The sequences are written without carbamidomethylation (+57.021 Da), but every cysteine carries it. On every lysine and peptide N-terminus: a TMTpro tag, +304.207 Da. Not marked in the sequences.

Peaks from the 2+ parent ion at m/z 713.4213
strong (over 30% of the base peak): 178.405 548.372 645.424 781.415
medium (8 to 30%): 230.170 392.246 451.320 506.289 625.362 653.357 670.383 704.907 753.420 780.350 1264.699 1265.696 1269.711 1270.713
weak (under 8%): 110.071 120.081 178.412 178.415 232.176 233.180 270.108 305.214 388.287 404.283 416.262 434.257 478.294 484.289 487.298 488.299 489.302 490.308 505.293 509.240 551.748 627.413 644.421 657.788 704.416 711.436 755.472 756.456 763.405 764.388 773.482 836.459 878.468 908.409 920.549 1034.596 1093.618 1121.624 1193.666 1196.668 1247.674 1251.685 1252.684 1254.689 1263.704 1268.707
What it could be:
#1 SNFQPPK (99%)
Modified residues: only the fixed ones; Chemical formula: C53[13C]14H106N12[15N]4O17; Calculated mass: 1424.8273 Da; Mass error: +0.5 ppm; Residues whose order the peaks leave open: none
Matched peaks: 120.081 is immonium F; 305.214 is whole tag; 392.246 is b1; 451.320 is y1; 478.294 is a2; 506.289 is b2; 548.372 is y2; 625.362 is a3; 627.413 is y3-H2O; 645.424 is y3; 653.357 is b3; 704.416 is p-H2O++; 704.907 is p-NH3++; 753.420 is a4; 755.472 is y4-H2O; 756.456 is y4-NH3; 763.405 is b4-H2O; 764.388 is b4-NH3; 773.482 is y4; 781.415 is b4; 878.468 is b5; 920.549 is y5; 1034.596 is y6
Probably co-isolated: EACDQHGPDLYPK [z=3] - 505.293 is b2; 711.436 is y3; 780.350 is b4; 908.409 is b5; 1093.618 is y7

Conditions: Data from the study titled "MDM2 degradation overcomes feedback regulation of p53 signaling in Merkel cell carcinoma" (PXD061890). The analysed material came from Homo sapiens. The digest was prepared with trypsin. Acquired on Orbitrap Fusion Lumos with HCD.